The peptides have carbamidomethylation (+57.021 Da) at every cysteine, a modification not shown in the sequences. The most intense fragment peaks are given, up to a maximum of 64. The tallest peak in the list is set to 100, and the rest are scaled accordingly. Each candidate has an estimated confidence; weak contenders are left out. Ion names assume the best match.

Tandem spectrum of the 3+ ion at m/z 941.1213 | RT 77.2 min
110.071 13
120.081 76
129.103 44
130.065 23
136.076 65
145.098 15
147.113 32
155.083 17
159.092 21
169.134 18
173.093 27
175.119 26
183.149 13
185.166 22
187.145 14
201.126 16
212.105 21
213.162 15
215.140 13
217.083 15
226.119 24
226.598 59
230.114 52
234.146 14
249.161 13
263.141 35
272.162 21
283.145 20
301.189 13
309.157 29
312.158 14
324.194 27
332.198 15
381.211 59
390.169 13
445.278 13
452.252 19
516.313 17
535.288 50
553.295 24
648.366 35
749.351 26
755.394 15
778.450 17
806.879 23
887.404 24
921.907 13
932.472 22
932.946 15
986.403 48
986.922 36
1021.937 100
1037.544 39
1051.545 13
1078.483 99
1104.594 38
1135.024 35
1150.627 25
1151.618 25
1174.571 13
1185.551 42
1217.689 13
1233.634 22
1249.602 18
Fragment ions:
ion	m/z
y1	175.119
y7	887.404
y12^2	749.351
y13^2	806.879
y15^2	921.907
y16^2	986.403
y17^2	1021.937
y18^2	1078.483
y19^2	1135.024
y20^2	1185.551
b3	324.194
b4	381.211
b5	452.252
b6	553.295
b6-H2O	535.288
b7-H2O	648.366
int(AT-CO)	145.098
int(AT-H2O)	155.083
int(AT)	173.093
int(LV-CO)	185.166
int(TL-CO)	187.145
int(GAT-H2O)	212.105
int(LV)	213.162
int(TL)	215.140
int(GAT)	230.114
imm F	120.081
imm Y	136.076
Proposed peptide: [Gln->pyro-Glu]-QLVGATLLAEDDDRPELDEGEFYSR, firm, 99%
Calculated mass: 2820.3090 Da; Precursor error: +11.7 ppm; Share of listed intensity explained: 55%; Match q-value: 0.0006; Measured neutral mass: 2820.342 Da

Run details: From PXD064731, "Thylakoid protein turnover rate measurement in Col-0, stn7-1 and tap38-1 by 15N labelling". The sample originates from Arabidopsis thaliana. Sample details: strain: Col-0; genotype: wild type; treatment: 15N metabolic labelling. The enzyme used for digestion was trypsin. The mass spectrometer used was Orbitrap Exploris 240, with HCD as the fragmentation method.